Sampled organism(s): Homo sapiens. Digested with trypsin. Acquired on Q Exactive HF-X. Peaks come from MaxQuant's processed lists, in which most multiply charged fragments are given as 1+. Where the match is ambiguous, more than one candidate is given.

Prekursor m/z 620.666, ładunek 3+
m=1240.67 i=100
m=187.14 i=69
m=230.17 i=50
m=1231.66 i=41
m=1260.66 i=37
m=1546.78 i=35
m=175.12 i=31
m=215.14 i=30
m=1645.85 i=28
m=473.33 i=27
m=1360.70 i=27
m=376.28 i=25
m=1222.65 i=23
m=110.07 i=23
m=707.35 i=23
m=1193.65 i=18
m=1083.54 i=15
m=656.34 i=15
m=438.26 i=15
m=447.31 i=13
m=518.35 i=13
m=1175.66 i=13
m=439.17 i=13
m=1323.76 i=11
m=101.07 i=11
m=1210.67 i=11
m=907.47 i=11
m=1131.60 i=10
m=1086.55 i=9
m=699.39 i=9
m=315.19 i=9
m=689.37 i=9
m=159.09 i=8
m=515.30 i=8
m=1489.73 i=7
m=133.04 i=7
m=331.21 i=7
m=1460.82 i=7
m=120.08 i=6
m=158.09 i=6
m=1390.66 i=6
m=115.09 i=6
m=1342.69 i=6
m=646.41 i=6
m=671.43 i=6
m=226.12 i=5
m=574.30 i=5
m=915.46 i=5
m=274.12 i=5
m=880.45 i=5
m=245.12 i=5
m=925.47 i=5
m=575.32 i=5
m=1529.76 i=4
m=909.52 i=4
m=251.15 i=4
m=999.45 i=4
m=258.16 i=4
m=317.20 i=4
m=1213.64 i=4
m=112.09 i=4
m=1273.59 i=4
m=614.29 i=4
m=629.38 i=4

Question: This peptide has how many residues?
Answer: The peptide has 14 residues.

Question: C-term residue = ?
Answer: R, arginine.

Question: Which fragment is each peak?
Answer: 112.09 (immonium R-NH3); 158.09 (y1-NH3); 159.09 (immonium W); 175.12 (y1); 187.14 (a2); 215.14 (b2); 230.17 (whole tag); 331.21 (y3); 574.30 (y5); 1231.66 (y9); 1342.69 (y10-H2O); 1360.70 (y10); 1546.78 (y11); 1645.85 (y12)

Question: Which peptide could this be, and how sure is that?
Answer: {"TIVWEGK(+229.16)NENEVGR": "99%"}